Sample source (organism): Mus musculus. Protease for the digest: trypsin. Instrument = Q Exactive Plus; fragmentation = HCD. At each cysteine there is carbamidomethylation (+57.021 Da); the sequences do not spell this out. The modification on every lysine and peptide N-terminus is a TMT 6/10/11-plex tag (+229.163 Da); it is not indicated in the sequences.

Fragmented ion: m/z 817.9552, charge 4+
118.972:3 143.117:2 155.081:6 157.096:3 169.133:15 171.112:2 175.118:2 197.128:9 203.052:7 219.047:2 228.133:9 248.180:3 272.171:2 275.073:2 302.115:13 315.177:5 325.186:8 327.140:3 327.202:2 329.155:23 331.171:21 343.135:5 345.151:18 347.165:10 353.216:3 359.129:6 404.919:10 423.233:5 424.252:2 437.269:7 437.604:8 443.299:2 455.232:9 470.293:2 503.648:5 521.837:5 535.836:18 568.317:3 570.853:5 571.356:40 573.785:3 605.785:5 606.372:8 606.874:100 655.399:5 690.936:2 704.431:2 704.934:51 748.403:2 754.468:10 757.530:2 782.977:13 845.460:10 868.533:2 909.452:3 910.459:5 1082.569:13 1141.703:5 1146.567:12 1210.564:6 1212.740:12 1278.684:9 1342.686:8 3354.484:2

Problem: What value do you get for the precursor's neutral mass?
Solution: Mass (neutral) 3267.792 Da, computed as (m/z − 1.00728) × 4.

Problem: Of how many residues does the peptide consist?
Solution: Its length is 29 residues.

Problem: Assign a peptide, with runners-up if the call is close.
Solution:
* KAVQGGAAAPVVGAVQPVPGM[+15.9949]PPM[+15.9949]PQAPR | confident

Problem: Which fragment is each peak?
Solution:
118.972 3 unknown
143.117 2 int(AV-28)
155.081 6 int(PG)
157.096 3 int(VG)
169.133 15 int(PV-28)
171.112 2 int(AV)
175.118 2 y1
197.128 9 int(PV)
203.052 7 unknown
219.047 2 unknown
228.133 9 int(VQ)
248.180 3 unknown
272.171 2 y2
275.073 2 unknown
302.115 13 int(PGM[+15.9949])
315.177 5 unknown
325.186 8 int(VQP)
327.140 3 unknown
327.202 2 int(VVGA)
329.155 23 unknown
331.171 21 unknown
343.135 5 unknown
345.151 18 unknown
347.165 10 unknown
353.216 3 int(PVVG)
359.129 6 unknown
404.919 10 unknown
423.233 5 y8-64^2
424.252 2 int(VQPV)
437.269 7 unknown
437.604 8 unknown
443.299 2 b4^2
455.232 9 y8^2
470.293 2 unknown
503.648 5 unknown
521.837 5 unknown
535.836 18 b7^2
568.317 3 y5
570.853 5 unknown
571.356 40 b8^2
573.785 3 y11-64^2
605.785 5 y11^2
606.372 8 unknown
606.874 100 b9^2
655.399 5 b10^2
690.936 2 unknown
704.431 2 unknown
704.934 51 b11^2
748.403 2 y7-64
754.468 10 b12^2
757.530 2 b3
782.977 13 b13^2
845.460 10 y8-64
868.533 2 unknown
909.452 3 y8
910.459 5 unknown
1082.569 13 unknown
1141.703 5 b8
1146.567 12 y11-64
1210.564 6 y11
1212.740 12 b9
1278.684 9 unknown
1342.686 8 y13-64
3354.484 2 unknown

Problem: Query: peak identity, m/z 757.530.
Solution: It is b3 at m/z 757.530: the first 3 residues (KAV), charge 1+.